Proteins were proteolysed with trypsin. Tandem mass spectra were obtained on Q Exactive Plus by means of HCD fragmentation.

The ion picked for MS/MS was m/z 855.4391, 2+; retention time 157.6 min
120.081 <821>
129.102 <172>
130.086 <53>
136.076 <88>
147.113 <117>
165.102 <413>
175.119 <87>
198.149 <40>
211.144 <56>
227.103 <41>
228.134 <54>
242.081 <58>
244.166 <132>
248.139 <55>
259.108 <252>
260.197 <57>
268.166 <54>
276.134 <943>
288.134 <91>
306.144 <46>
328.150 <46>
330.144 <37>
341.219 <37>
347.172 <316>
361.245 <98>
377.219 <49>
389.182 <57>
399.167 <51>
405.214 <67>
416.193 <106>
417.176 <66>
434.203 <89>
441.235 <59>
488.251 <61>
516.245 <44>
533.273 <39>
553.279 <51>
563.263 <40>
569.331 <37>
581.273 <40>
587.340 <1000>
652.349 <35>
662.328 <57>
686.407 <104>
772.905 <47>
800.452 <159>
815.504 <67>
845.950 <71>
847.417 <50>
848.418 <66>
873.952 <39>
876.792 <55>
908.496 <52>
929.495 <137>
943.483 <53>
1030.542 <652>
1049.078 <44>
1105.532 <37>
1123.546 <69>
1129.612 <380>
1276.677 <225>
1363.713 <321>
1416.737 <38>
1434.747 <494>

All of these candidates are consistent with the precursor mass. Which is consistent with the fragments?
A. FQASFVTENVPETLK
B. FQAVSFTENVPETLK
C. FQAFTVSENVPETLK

Option: A; peptide: FQASFVTENVPETLK. Match counts for b and y ions: 17 for A, 14 for B and 12 for C.

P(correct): 99%
What each peak is: 120.081 Imm-F, 129.102 y1-H2O+, 130.086 y1-NH3+, 147.113 y1+, 227.103 internal-PE, 248.139 a2+, 259.108 b2-NH3+, 260.197 y2+, 276.134 b2+, 288.134 internal-ASF-H2O, 306.144 internal-ASF, 328.150 internal-PET, 330.144 b3-NH3+, 347.172 b3+, 361.245 y3+, 405.214 internal-ASFV, 416.193 b4-H2O+, 417.176 b4-NH3+, 434.203 b4+, 441.235 internal-PETL, 553.279 a5+, 563.263 b5-H2O+, 569.331 y5-H2O+, 581.273 b5+, 587.340 y5+, 662.328 b6-H2O+, 686.407 y6+, 772.905 y14-H2O++, 800.452 y7+, 929.495 y8+, 1030.542 y9+, 1105.532 b10-H2O+, 1123.546 b10+, 1129.612 y10+, 1276.677 y11+, 1363.713 y12+, 1416.737 y13-H2O+, 1434.747 y13+